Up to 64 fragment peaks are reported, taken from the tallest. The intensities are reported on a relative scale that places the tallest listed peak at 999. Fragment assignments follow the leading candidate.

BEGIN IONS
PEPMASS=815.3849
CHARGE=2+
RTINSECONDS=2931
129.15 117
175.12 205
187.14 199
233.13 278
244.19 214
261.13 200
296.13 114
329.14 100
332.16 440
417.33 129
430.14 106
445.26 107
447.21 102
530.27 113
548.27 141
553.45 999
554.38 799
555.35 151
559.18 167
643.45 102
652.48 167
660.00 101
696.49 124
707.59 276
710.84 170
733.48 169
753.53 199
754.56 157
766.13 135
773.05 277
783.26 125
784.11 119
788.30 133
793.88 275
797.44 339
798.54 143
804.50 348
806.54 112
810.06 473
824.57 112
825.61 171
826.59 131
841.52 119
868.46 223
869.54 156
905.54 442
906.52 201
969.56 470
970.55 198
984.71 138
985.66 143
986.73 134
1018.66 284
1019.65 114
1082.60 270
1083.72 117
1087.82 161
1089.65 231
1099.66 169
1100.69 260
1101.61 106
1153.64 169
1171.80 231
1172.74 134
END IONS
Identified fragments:
y1	175.12
b3-H2O	296.13
b5-H2O	530.27
b5	548.27
b6-H2O	643.45
y5	696.49
y12++	707.59
y6	797.44
y6 13C	798.54
prec-H2O++	806.54
y7	868.46
y7 13C	869.54
y8	969.56
y8 13C	970.55
y9	1082.60
y9 13C	1083.72
y10	1153.64
Proposed sequence: DTPYALTATQM(+15.99)M(+15.99)VR
Assignment confidence: good
Mods: oxidation on M11 and oxidation on M12
Molecular formula: C68H112N18O24S2
Theoretical neutral mass: 1628.7538 Da
Matched intensity: 24%
Bond coverage: 8 of 13
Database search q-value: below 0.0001
Source protein: Uncharacterized protein (TGME49_289990, S8G8D8)
Residues: 489-502
Order taken from the database: D1-T2, P3-Y4, Q10-V13

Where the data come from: The sample under study is from Toxoplasma gondii. Cleaved with trypsin. Instrument = Orbitrap Eclipse. Fragments were measured at unit resolution, so match them within 0.5 m/z.